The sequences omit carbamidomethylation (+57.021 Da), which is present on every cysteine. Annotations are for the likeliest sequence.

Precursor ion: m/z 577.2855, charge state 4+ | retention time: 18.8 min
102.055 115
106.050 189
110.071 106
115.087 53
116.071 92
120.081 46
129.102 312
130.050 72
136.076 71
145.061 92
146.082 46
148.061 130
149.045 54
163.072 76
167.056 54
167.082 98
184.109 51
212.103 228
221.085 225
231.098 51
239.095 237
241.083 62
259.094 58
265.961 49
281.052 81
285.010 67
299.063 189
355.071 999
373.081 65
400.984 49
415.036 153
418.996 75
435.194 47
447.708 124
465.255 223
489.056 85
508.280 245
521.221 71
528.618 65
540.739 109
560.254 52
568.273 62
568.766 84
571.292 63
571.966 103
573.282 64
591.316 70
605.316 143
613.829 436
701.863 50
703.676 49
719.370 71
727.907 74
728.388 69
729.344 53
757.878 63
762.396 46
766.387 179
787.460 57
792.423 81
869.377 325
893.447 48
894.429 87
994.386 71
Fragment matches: [(106.050, "y1"), (163.072, "y2"), (521.221, "y6"), (869.377, "y9"), (435.194, "y9++"), (540.739, "y11++"), (465.255, "b4"), (787.460, "b7"), (508.280, "b9++"), (613.829, "b11++"), (719.370, "b13++"), (893.447, "b16++"), (145.061, "y2-H2O"), (605.316, "b11-NH3++"), (110.071, "imm(H)")]
Sequence: RPPNPPKPMPNPNPNHPSSSGS, 0.90
Molecular formula: C98H152N32O31S
Monoisotopic mass: 2305.1022 Da
Mass error: +4.6 ppm
Explained intensity: 29%
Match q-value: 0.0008
Species: Homo sapiens
Observed mass: 2305.113 Da

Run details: The analysed material came from Homo sapiens. Sample details: genotype: wild type. The experiment did not involve protease digestion of the sample. Acquisition instrument: Orbitrap Exploris 480.